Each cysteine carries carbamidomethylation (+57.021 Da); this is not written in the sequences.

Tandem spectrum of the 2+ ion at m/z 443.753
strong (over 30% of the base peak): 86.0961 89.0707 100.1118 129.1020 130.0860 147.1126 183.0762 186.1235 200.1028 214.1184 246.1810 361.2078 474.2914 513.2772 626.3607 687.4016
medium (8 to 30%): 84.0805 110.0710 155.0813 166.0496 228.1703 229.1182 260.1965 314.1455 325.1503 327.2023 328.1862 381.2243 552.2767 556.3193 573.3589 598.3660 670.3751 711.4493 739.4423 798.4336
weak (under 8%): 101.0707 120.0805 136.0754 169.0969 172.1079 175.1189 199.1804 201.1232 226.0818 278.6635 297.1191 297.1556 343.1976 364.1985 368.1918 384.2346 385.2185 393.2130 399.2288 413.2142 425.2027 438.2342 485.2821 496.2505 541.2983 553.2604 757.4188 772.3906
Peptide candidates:
  AQNVIDVK (prob. 0.99)
Modifications: none
Elemental formula: C38H67N11O13
Calculated monoisotopic mass: 885.4920 Da
Backbone bonds with an ion: 6 of 7
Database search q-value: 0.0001
Neutral mass: 885.491 Da
Stretches of unproven order: A1-Q2
Fragment annotation: immonium K-NH3 = 84.08, immonium L/I = 86.10, immonium Q = 101.07, y1-H2O = 129.10, y1-NH3 = 130.09, y1 = 147.11, a2 = 172.11, b2-NH3 = 183.08, internal NV-CO = 186.12, b2 = 200.10, internal ID-CO = 201.12, internal NV = 214.12, y2-H2O = 228.17, internal ID = 229.12, y2 = 246.18, b3-NH3 = 297.12, b3 = 314.15, internal NVI = 327.20, internal VID = 328.19, y3-H2O = 343.20, y3 = 361.21, a4 = 385.22, y7-H2O++ = 399.23, b4 = 413.21, y4 = 474.29, y5 = 573.36, y6-NH3 = 670.38, y6 = 687.40, y7-NH3 = 798.43
Probably co-isolated: RLNELIK (2+, m/z 443.28): y2 = 260.20, b3 = 384.23, b4 = 513.28, b5 = 626.36, b6 = 739.44

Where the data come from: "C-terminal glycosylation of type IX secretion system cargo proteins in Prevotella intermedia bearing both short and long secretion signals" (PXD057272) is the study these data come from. Sample species: Prevotella intermedia ATCC 25611 = DSM 20706. Sample conditions: strain: ATCC 25611; medium: brain-heart infusion and tryptic soy broth with hemin, vitamin K and cysteine; time: 24 h growth. The digesting enzyme was trypsin. Instrument = Orbitrap Fusion Lumos.